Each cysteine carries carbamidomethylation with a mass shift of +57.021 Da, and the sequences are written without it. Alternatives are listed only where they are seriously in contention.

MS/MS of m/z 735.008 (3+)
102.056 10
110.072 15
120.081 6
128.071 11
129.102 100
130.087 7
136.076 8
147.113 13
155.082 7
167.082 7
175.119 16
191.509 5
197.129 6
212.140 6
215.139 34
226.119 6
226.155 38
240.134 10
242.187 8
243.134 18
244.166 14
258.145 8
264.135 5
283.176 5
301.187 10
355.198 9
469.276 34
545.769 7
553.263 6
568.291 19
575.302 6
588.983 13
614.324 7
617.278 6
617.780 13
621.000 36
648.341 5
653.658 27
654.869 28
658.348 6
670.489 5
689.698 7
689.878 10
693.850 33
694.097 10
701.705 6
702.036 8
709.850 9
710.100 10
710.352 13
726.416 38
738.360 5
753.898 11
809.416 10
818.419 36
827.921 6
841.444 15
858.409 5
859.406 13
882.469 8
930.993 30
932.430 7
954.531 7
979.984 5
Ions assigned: nothing assigned
Putative peptide: no peptide assigned

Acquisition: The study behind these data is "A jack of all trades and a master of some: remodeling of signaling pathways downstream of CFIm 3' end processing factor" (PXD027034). Sample origin: Homo sapiens. Experimental condition: material: cultured cells (cell line). The mass spectrometer was Q Exactive HF.